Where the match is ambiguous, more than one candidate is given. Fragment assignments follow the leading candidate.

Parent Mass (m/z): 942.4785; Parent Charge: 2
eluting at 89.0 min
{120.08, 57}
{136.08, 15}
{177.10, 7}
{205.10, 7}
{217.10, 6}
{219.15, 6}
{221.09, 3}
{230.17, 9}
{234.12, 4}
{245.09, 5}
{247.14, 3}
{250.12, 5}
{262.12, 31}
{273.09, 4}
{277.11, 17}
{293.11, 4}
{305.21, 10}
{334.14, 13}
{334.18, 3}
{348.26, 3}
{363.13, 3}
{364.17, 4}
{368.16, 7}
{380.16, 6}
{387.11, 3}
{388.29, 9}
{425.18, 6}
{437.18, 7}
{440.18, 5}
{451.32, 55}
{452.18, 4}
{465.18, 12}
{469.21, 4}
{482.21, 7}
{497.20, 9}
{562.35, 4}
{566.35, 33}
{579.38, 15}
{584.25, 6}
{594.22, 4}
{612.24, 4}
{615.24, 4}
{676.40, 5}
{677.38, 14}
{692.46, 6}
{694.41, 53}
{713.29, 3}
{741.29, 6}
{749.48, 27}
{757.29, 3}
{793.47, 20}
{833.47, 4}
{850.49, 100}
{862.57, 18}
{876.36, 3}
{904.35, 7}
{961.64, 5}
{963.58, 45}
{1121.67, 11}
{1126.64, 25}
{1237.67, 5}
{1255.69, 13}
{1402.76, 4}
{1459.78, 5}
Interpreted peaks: 451.32 y(1), 566.35 y(2), 694.41 y(3), 793.47 y(4), 850.49 y(5), 963.58 y(6), 1126.64 y(7), 1255.69 y(8), 1402.76 y(9), 1459.78 y(10), 262.12 b(2), 425.18 b(3), 482.21 b(4), 676.40 y(3)-H2O, 677.38 y(3)-NH3, 833.47 y(5)-NH3, 1237.67 y(8)-H2O, 245.09 b(2)-NH3, 465.18 b(4)-NH3, 612.24 b(5)-NH3, 741.29 b(6)-NH3, 904.35 b(7)-NH3, 234.12 a(2), 177.10 GF-CO internal, 205.10 GF internal, 221.09 YG internal, 293.11 EY internal, 334.18 YLG internal, 368.16 YGF internal, 440.18 FEY internal, 497.20 YGFE internal, 120.08 imm F, 136.08 imm Y, 305.21 intact tag
Call: FNYGFEYLGVQDK(+304.21) [confident, 99%]
Mods: a TMTpro tag on K13
Precursor error: -0.1 ppm
Cleavages seen: 11 of 12
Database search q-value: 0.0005
Precursor neutral mass: 1882.942 Da
Residues the ladder does not order: F1-N2

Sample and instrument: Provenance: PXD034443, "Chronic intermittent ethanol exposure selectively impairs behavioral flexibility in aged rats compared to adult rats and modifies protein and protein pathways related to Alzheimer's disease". The sample comes from Rattus norvegicus. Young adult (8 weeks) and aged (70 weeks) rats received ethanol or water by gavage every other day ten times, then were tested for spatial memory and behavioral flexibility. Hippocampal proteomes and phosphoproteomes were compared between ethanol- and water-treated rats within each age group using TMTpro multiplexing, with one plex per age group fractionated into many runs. Recorded for this sample: material: hippocampus; time: young adult (8 weeks old at start); tmt mix: ethanol gavage and water gavage rats; fraction: 1. Protein digestion was performed with trypsin. Instrument for these spectra: Q Exactive HF.